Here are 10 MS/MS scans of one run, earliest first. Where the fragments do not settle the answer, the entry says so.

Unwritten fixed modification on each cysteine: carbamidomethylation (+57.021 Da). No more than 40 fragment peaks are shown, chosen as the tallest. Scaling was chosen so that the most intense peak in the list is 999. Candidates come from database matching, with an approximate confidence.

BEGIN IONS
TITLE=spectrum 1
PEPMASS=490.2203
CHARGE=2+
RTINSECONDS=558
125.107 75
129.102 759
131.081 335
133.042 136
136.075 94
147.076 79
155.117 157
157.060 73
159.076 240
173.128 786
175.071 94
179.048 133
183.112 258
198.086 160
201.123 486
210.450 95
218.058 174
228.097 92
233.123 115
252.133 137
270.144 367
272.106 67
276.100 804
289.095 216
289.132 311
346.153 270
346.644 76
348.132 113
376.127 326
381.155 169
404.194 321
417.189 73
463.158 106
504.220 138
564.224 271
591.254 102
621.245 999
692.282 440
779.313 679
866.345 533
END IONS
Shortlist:
  LSSEADDSR - 0.55
What each peak is: 173.13 is a2, 183.11 is b2-18, 201.12 is b2, 270.14 is b3-18, 346.64 is y6^2, 381.16 is y7-18^2, 692.28 is y6, 779.31 is y7, 866.35 is y8

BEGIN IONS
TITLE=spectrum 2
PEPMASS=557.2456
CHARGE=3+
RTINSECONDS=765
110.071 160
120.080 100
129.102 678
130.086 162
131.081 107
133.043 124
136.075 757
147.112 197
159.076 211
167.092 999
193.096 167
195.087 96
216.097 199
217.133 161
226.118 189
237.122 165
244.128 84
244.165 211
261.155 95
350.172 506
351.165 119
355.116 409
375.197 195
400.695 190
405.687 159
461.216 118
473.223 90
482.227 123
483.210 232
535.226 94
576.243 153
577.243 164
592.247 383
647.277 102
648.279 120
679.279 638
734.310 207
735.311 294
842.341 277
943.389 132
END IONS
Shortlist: unassigned

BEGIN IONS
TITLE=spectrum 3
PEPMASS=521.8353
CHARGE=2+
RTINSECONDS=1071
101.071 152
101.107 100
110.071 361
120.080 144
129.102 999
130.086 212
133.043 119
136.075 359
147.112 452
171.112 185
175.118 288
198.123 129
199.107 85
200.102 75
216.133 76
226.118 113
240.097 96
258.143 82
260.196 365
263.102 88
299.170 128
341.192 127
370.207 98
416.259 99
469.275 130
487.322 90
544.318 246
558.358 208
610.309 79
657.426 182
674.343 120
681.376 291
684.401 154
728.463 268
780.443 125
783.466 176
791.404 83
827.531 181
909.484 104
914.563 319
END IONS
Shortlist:
  KSQIVQVIK - 0.95
Modified residues: none | Order not fixed by the main ion series: Q3-V5
What each peak is: 101.07 is immonium Q, 101.11 is a1, 129.10 is y1-18, 130.09 is y1-17, 147.11 is y1, 198.12 is b2-18, 199.11 is b2-17, 216.13 is b2, 260.20 is y2, 469.28 is internal QIVQ, 487.32 is y4, 684.40 is b6, 783.47 is b7, 827.53 is y7, 914.56 is y8

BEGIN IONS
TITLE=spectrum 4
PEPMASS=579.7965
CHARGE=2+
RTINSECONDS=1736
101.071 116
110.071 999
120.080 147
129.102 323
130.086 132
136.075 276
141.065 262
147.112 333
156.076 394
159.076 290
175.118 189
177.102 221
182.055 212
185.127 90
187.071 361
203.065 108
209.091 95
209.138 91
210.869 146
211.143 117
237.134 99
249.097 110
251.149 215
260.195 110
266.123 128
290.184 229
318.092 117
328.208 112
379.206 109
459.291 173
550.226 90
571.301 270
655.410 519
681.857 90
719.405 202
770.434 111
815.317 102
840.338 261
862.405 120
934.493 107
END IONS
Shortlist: none found

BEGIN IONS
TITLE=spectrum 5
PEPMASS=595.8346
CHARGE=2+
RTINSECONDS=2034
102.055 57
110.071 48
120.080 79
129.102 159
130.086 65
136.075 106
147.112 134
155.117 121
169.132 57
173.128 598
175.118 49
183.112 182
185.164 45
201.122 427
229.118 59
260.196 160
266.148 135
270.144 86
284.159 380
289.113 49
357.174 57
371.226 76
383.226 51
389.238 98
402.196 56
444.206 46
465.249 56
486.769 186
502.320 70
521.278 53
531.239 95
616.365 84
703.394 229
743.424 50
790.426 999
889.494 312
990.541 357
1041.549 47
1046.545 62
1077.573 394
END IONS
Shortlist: none found

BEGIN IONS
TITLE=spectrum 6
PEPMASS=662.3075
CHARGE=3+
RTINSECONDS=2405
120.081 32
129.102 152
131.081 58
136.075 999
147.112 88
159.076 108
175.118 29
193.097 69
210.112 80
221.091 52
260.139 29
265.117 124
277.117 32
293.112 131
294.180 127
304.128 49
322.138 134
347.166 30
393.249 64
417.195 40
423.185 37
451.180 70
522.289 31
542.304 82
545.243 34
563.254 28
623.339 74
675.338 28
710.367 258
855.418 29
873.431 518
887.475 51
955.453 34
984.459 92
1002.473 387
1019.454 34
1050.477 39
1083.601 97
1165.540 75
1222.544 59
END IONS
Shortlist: none found

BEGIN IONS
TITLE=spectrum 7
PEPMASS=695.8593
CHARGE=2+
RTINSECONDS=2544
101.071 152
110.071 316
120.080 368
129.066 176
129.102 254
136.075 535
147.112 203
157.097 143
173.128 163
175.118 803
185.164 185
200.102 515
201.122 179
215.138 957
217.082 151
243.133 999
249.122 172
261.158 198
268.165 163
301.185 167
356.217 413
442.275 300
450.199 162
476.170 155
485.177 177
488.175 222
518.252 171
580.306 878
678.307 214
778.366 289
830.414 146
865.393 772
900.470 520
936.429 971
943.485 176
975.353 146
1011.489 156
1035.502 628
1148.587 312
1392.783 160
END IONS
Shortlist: no reliable match

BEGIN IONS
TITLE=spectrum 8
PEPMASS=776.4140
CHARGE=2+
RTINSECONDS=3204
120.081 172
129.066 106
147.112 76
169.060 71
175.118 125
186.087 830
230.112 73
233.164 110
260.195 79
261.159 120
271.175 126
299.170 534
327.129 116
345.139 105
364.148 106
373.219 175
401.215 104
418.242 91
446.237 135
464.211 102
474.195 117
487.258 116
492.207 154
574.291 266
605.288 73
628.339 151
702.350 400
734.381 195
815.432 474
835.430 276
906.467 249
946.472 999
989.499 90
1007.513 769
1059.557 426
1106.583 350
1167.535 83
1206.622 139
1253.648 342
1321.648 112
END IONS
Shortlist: no confident match

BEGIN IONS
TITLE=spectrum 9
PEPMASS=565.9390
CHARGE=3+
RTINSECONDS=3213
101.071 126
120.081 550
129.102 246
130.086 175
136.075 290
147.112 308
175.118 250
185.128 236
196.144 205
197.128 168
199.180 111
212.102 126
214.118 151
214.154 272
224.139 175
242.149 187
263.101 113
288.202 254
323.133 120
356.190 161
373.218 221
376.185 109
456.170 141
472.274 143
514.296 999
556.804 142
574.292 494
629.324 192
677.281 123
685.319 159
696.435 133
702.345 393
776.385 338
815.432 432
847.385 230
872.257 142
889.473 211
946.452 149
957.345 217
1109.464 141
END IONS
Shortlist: no confident match

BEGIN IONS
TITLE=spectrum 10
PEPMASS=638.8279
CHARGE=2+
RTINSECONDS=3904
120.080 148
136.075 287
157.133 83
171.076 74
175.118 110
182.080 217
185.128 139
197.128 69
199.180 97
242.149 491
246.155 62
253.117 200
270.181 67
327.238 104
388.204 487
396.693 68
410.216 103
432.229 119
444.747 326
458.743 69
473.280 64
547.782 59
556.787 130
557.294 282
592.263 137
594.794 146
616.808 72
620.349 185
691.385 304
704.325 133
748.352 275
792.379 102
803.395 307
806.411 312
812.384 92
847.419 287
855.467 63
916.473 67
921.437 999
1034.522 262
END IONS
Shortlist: no peptide assigned
A peptide near this m/z would explain some peaks: AGLIDDAFNLAR, 2+, precursor 638.34. Ions: 175.12 is y1, 242.15 is b3, 246.16 is y2, 473.28 is y4, 620.35 is y5, 691.39 is y6, 803.40 is b8, 806.41 is y7, 921.44 is y8, 1034.52 is y9

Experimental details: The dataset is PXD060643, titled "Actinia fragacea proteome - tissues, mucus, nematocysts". Sample from Actinia fragacea. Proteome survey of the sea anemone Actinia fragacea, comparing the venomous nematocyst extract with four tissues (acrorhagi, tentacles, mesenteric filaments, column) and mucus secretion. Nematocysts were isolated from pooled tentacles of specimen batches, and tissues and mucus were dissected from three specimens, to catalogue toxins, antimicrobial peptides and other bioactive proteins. Protein digestion was performed with trypsin. What were the spectra measured on? Q Exactive HF.